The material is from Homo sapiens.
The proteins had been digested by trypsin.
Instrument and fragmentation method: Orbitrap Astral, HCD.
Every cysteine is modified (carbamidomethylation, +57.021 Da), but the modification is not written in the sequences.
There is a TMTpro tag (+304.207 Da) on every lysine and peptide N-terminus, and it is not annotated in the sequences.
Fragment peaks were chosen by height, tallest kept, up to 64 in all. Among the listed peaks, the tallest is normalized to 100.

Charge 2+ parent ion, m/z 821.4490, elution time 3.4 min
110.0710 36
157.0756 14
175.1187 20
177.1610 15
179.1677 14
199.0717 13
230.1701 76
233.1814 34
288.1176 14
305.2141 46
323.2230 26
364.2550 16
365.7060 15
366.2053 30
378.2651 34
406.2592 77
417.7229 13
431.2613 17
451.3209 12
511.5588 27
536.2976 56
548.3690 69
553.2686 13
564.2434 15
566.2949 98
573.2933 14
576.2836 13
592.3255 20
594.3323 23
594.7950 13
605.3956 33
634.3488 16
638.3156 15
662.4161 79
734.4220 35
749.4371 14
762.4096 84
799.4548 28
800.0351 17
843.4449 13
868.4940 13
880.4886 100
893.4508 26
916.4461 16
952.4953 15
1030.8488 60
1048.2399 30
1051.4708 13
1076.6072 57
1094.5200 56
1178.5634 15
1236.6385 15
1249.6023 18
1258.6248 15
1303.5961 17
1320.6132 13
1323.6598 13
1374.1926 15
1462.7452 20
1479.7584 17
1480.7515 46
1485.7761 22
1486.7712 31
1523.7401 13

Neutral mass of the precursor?
Subtract 1.00728 from the m/z and multiply the result by 2: 1640.883 Da.

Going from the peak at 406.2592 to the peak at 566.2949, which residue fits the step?
Delta = 160.0357; match: cysteine (C) with carbamidomethylation (residue mass 160.0306).

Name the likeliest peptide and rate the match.
TCPVMSGGPK
Probability correct: 0.99
Could also be: none

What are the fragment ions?
305.2141 whole tag; 378.2651 a1+; 406.2592 b1+; 451.3209 y1+; 548.3690 y2+; 566.2949 b2+; 605.3956 y3+; 662.4161 y4+; 734.4220 a4+; 749.4371 y5+; 762.4096 b4+; 880.4886 y6+; 893.4508 b5+; 1076.6072 y8+; 1094.5200 b8+; 1236.6385 y9+

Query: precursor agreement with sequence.
The theoretical value, m/z 821.4510, yields a relative error of -2.5 ppm.

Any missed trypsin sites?
Zero.